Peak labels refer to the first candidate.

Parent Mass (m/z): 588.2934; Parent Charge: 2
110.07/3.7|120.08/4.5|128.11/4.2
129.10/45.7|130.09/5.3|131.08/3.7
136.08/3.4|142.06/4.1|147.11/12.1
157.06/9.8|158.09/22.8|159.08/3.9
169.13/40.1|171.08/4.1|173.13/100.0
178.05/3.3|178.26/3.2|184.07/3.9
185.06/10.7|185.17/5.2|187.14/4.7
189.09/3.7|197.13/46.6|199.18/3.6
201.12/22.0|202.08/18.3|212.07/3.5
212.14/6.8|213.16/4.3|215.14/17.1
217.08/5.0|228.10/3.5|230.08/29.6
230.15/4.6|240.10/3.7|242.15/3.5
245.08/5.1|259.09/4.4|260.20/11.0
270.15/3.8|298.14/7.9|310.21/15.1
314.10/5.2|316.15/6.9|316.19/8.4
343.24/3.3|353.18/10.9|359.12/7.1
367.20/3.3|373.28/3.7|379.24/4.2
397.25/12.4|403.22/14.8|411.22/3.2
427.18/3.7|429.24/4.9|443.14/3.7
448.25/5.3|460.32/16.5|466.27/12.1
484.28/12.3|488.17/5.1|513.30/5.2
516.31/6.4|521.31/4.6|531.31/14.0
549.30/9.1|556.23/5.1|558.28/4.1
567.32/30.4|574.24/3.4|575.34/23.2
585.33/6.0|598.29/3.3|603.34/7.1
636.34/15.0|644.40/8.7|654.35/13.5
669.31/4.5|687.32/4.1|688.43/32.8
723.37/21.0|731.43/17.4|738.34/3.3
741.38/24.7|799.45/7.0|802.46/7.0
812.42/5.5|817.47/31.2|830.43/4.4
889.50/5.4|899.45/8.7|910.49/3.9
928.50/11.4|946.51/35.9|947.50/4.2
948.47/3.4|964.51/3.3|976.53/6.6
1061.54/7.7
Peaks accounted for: 147.11: y1 +K | 260.20: y2 +I | 373.28: y3 +L | 460.32: y4 +S | 575.34: y5 +D | 688.43: y6 +L | 817.47: y7 +E | 946.51: y8 +E | 1061.54: y9 +D | 230.08: b2 +[Carbamidomethyl]-GD | 359.12: b3 +E | 488.17: b4 +E | 129.10: y1-H2O | 130.09: y1-NH3 | 799.45: y7-H2O | 928.50: y8-H2O | 212.07: b2-H2O | 202.08: a2 | 298.14: int. LDS-H2O | 316.15: int. LDS | 429.24: int. LDSL
Best match: [Carbamidomethyl]-GDEELDSLIK
Match confidence: 0.80
Also possible: another sequence or form (confidence 0.20)
Observed mass: 1174.572 Da

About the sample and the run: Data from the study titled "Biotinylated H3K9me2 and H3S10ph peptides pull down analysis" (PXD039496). Organism of origin: Mus musculus. Sample conditions: strain: EGFP-SSC cell line; material: spermatogonial stem cell lysate; time: 48 h differentiation co-culture; extract: biotin-streptavidin peptide pull-down, on-bead digest. Proteolytic enzyme: trypsin. MS instrument: Orbitrap Fusion Lumos. Where isotope peaks gave a fragment's charge, it was converted to its singly charged m/z.